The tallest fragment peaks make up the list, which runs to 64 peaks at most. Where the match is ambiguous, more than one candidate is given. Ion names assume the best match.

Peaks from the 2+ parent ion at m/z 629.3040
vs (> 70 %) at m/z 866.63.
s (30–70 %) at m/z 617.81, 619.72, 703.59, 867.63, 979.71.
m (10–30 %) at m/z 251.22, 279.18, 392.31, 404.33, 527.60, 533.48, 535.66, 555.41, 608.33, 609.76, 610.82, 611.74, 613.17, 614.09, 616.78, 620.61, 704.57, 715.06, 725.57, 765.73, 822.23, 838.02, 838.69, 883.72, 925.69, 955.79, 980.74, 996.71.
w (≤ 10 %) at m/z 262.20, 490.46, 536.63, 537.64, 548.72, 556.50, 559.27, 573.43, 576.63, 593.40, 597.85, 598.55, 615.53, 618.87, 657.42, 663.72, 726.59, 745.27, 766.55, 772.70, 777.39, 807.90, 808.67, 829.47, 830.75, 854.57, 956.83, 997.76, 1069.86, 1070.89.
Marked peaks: a2 (251.22), b2 (279.18), b3 (392.31), y4 (404.33), y9²⁺ (490.46), y5 (533.48), b4 (555.41), b4 iso1 (556.50), y7 (703.59), y7 iso1 (704.57), b6 (725.57), b6 iso1 (726.59), b7 (854.57), y8 (866.63), y8 iso1 (867.63), b8 (925.69), y9 (979.71), y9 iso1 (980.74), b9 (996.71), b9 iso1 (997.76)
Suggested sequence: DYLYAVEAADK
Chance of being right: 99%
Calculated monoisotopic mass: 1256.5925 Da; Error: +0.8 ppm; Backbone bonds with an ion: 7 of 10; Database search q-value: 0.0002; Precursor neutral mass: 1256.593 Da

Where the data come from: The sample was sourced from Selaginella moellendorffii. Conditions of this sample: run type: fraction series; material: green tissue; extract: native protein extract, size exclusion chromatography; fraction: SEC fraction 23. Protein cleavage by trypsin. The peptides were measured on Orbitrap Fusion Lumos. MS2 resolution: low (0.5 m/z tolerance).